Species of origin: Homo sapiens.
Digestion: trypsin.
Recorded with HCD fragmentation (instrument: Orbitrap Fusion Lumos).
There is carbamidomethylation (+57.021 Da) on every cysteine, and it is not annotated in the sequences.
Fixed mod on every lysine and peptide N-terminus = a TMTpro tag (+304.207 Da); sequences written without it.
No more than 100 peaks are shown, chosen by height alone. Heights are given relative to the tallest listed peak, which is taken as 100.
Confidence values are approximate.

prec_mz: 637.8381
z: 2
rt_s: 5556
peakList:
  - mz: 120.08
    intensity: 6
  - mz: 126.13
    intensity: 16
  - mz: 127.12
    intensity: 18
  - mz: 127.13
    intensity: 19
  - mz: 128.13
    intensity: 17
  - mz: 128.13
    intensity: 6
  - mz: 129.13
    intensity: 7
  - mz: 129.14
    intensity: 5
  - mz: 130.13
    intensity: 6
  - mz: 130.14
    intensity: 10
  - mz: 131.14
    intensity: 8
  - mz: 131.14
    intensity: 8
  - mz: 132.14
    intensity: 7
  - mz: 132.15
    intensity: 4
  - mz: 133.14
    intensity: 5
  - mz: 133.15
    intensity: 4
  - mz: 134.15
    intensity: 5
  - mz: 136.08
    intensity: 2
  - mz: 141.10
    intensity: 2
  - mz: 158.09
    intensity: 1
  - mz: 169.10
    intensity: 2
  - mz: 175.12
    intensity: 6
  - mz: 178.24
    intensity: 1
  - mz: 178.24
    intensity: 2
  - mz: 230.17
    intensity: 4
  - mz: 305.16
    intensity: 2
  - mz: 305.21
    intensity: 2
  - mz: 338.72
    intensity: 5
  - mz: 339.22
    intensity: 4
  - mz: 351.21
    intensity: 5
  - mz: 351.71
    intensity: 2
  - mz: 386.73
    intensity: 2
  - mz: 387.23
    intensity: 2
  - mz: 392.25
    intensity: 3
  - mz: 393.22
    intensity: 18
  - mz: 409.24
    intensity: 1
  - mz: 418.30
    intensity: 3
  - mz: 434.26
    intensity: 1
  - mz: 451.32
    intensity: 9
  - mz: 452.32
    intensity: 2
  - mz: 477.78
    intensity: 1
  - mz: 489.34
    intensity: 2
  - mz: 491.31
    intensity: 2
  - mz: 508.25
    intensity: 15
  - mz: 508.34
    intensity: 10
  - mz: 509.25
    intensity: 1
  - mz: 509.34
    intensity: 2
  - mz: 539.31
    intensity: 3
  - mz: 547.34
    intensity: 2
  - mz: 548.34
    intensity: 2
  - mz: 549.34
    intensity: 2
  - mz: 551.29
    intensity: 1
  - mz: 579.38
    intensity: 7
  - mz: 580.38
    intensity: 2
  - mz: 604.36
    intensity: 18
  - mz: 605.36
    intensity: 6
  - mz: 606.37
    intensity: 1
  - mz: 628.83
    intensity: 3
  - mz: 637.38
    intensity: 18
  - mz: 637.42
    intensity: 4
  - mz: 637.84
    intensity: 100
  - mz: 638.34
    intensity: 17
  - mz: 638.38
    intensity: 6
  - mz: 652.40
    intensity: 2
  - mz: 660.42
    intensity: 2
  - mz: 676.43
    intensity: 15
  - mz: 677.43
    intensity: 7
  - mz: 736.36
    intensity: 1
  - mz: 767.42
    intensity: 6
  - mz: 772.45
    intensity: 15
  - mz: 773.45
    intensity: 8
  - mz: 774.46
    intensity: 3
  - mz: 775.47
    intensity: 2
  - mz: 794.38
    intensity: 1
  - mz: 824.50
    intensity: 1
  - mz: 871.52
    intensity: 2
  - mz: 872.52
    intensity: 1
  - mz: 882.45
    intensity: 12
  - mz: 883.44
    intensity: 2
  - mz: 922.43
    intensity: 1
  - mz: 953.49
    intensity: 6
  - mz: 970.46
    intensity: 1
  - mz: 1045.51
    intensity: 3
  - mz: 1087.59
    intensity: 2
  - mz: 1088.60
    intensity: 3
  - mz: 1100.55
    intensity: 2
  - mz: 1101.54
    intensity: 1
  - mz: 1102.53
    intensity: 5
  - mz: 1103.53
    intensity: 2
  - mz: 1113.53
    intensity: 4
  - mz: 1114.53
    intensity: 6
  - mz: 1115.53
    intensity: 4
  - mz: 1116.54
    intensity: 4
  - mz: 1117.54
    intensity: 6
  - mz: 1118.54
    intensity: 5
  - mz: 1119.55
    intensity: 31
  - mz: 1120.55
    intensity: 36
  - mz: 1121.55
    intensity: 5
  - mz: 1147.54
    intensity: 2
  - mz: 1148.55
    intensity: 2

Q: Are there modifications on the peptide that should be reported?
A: No modification to report.

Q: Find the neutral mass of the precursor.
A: 1273.662 Da, calculated as (m/z − 1.00728) × 2.

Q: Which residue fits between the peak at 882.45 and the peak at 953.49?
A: The two peaks differ by 71.04; this matches alanine (A), residue mass 71.04.

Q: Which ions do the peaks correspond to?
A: [(175.12, "y1"), (393.22, "y3"), (508.25, "y4"), (736.36, "y6"), (883.44, "y7"), (392.25, "b1"), (539.31, "b2"), (652.40, "b3"), (767.42, "b4"), (882.45, "b5"), (953.49, "b6"), (1100.55, "b7"), (158.09, "y1-NH3"), (305.16, "y2-NH3"), (628.83, "precursor-H2O++"), (637.84, "precursor++"), (120.08, "immonium F"), (305.21, "cleaved tag"), (126.13, "reporter ion"), (127.12, "reporter ion"), (127.13, "reporter ion"), (128.13, "reporter ion"), (128.13, "reporter ion"), (129.13, "reporter ion"), (129.14, "reporter ion"), (130.13, "reporter ion"), (130.14, "reporter ion"), (131.14, "reporter ion"), (131.14, "reporter ion"), (132.14, "reporter ion"), (132.15, "reporter ion"), (133.14, "reporter ion"), (133.15, "reporter ion"), (134.15, "reporter ion"), (509.25, "y4 M+1"), (638.34, "precursor++ M+1")]

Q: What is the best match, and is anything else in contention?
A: {"SFLDDAFR": "99%"}

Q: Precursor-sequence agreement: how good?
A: The m/z calculates to 637.8386, so the error is -0.9 ppm.

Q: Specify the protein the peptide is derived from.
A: Cytoplasmic dynein 1 heavy chain 1 (DYNC1H1, Q14204), residues 3613 to 3620.

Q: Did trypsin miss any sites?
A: No.

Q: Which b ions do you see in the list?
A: b1, b2, b3, b4, b5, b6 and b7.